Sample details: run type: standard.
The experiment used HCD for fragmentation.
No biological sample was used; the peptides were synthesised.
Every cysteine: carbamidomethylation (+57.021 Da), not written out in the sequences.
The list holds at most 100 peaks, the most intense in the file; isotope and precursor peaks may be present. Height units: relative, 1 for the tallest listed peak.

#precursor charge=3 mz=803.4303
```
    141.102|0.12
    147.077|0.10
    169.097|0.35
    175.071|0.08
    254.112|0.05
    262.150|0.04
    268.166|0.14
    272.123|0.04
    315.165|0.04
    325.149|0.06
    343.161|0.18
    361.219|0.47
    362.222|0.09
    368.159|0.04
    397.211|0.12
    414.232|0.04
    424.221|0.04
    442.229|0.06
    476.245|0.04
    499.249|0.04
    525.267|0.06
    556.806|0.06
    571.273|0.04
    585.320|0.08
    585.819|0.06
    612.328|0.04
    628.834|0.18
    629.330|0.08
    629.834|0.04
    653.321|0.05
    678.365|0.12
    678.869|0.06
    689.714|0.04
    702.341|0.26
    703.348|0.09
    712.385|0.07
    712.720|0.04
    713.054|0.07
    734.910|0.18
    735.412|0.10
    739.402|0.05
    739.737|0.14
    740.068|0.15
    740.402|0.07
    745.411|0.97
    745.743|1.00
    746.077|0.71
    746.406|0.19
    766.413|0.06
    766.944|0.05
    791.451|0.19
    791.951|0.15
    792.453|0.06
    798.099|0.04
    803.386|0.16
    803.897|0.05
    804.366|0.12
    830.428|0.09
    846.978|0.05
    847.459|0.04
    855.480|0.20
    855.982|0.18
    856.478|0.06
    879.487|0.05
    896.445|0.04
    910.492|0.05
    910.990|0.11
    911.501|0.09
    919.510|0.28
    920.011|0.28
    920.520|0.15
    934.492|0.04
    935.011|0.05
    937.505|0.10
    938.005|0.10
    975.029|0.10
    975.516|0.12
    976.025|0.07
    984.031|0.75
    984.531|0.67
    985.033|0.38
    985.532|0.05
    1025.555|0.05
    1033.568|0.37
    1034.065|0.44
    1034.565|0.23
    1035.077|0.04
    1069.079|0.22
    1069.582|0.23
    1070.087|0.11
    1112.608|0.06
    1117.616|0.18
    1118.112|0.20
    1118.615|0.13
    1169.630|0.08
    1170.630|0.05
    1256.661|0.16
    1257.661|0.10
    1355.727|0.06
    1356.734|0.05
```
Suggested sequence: SSPAVEQQLLVSGPGKKPEDSRV
Match probability: 0.99
Modified residues: none; Precursor mass error: -0.7 ppm; Matched intensity: 87%; Observed mass: 2407.269 Da; Stretches of unproven order: P14-K16, P18-E19, S21-V23
What each peak is: 141.10 int PA-CO | 147.08 a2 | 169.10 int PA | 175.07 b2 | 254.11 b3-H2O | 268.17 int PAV | 272.12 b3 | 315.17 a4 | 325.15 b4-H2O | 343.16 b4 | 361.22 y3 | 362.22 y3 13C | 414.23 a5 | 424.22 b5-H2O | 442.23 b5 | 476.25 y4 | 499.25 int EQQL | 525.27 int PAVEQ | 556.81 y10²⁺ | 571.27 b6 | 585.32 y11²⁺ | 585.82 y11²⁺ 13C | 628.83 y12²⁺ | 629.33 y12²⁺ 13C | 629.83 y12²⁺ 13C2 | 653.32 int PAVEQQ | 678.37 y13²⁺ | 678.87 y13²⁺ 13C | 702.34 y6 | 703.35 y6 13C | 713.05 y20³⁺ | 734.91 y14²⁺ | 735.41 y14²⁺ 13C | 745.41 y21³⁺ | 745.74 y21³⁺ 13C | 746.08 y21³⁺ 13C2 | 746.41 y21³⁺ 13C3 | 791.45 y15²⁺ | 791.95 y15²⁺ 13C | 792.45 y15²⁺ 13C2 | 830.43 y7 | 846.98 y16-NH3²⁺ | 855.48 y16²⁺ | 855.98 y16²⁺ 13C | 856.48 y16²⁺ 13C2 | 910.99 y17-NH3²⁺ | 919.51 y17²⁺ | 920.01 y17²⁺ 13C | 920.52 y17²⁺ 13C2 | 975.03 y18-H2O²⁺ | 975.52 y18-NH3²⁺ | 976.03 y18-NH3²⁺ 13C | 984.03 y18²⁺ | 984.53 y18²⁺ 13C | 985.03 y18²⁺ 13C2 | 985.53 y18²⁺ 13C3 | 1033.57 y19²⁺ | 1034.07 y19²⁺ 13C | 1034.57 y19²⁺ 13C2 | 1069.08 y20²⁺ | 1069.58 y20²⁺ 13C | 1070.09 y20²⁺ 13C2 | 1112.61 y10 | 1117.62 y21²⁺ | 1118.11 y21²⁺ 13C | 1118.62 y21²⁺ 13C2 | 1169.63 y11 | 1170.63 y11 13C | 1256.66 y12 | 1257.66 y12 13C | 1355.73 y13 | 1356.73 y13 13C